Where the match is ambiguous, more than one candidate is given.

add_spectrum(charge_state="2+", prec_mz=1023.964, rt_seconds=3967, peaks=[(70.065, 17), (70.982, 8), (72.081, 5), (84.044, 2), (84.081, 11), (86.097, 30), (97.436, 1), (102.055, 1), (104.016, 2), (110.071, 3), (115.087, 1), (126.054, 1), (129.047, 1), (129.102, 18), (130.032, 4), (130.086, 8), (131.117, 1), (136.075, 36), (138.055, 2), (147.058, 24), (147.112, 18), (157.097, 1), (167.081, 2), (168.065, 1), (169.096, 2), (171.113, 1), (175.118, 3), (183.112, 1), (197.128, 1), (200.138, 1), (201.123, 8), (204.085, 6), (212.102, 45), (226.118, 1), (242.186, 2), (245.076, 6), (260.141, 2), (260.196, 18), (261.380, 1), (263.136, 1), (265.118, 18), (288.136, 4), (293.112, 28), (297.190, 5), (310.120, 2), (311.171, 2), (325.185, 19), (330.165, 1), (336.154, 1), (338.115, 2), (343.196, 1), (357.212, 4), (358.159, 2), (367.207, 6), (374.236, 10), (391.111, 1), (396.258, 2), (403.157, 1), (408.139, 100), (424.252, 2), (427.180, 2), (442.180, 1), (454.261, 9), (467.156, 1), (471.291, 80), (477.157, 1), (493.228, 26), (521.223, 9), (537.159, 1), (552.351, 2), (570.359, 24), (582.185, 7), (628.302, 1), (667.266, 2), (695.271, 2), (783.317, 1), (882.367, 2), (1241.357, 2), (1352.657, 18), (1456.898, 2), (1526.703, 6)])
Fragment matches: y1 147.112; y2 260.196; y3 374.236; y4 471.291; y5 570.359; y11++ 628.302; y12 1352.657; y13 1526.703; b2 293.112; b3 408.139; b4 521.223; b5 695.271; y1-H2O 129.102; y1-NH3 130.086; y2-H2O 242.186; y3-NH3 357.212; y4-NH3 454.261; a2 265.118; a4 493.228; internal VP 197.128; internal PN 212.102; internal ED 245.076; internal IC(pam)-CO 260.141; internal IC(pam) 288.136; internal VPN 311.171; internal PNI 325.185; internal EDI 358.159; internal VPNI 424.252; Imm-P 70.065; Imm-V 72.081; Imm-E-H2O 84.044; Imm-K-NH3 84.081; Imm-L/I 86.097; Imm-E 102.055; Imm-H 110.071; Imm-Y 136.075
Suggested sequence: YEDIC(pam)PSTHNMDVPNIK
Confidence in the match: 0.99
Other candidates: none close
PTMs: propionamide on C5; Calculated mass: 2045.9187 Da; Explained intensity: 83%; Cleavages seen: 10 of 16; Observed mass: 2045.913 Da

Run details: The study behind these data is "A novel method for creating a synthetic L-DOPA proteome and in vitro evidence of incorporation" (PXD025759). Species of origin: Homo sapiens. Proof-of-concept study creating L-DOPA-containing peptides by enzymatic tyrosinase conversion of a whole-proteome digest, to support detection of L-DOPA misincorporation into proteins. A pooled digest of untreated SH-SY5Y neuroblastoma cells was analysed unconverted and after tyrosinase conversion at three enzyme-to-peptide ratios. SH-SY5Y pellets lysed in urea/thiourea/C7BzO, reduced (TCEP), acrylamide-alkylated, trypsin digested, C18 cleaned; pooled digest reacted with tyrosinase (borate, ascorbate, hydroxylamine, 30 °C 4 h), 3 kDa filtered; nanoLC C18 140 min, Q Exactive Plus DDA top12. Sample conditions: strain: SH-SY5Y; material: cell lysate tryptic digest (pooled, untreated cells); treatment: none (unconverted control digest); dose: none. Cleaved with trypsin.